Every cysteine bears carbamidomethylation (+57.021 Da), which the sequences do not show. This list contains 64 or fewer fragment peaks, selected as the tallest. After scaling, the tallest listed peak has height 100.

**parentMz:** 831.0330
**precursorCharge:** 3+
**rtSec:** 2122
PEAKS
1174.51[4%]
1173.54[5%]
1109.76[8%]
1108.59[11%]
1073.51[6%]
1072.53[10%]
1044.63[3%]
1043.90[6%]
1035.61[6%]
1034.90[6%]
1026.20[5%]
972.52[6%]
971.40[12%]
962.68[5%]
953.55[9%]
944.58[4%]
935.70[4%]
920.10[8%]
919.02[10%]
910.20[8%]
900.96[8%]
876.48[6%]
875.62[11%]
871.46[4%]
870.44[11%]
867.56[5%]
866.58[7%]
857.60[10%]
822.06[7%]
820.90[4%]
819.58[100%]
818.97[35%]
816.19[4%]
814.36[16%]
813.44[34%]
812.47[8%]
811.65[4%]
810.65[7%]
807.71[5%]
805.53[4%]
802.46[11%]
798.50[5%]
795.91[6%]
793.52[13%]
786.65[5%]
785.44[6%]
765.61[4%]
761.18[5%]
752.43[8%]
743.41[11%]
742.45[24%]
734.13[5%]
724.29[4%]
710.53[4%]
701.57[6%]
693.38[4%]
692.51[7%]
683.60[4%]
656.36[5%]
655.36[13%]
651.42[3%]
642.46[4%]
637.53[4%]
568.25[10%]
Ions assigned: 742.45: y6 | 655.36: y5 | 971.40: y8 | 1108.59: b23++ | 743.41: y6 M+1 | 875.62: b19++ | 802.46: b9 or b18-H2O++ | 870.44: y7 | 919.02: b20++ | 568.25: y4 | 1072.53: y9 | 953.55: b21-H2O++ or y8-H2O | 972.52: y8 M+1 | 1073.51: y9 M+1 | 656.36: y5 M+1 | 1173.54: y10 | 871.46: y7 M+1 | 1174.51: y10 M+1
Hits:
1. YHAGSGDGGAAATTTTTTQSSYETR, probability 99%
Mods: none | Molecular formula: C101H155N31O43 | Mass error: -4.9 ppm | Share of listed intensity explained: 29% | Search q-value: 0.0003 | Source protein: MARVEL domain-containing protein (A0A8W8K661) | Organism: Magallana gigas

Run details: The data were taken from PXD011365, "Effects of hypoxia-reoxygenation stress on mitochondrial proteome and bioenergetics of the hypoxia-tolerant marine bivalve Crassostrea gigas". The sample is from Magallana gigas. Conditions of this sample: material: gill mitochondria; extract: phosphoprotein-enriched mitochondrial proteins. Proteolysis: trypsin. Fragmentation was done with CID. Low-resolution MS/MS; allow 0.5 m/z on fragment masses.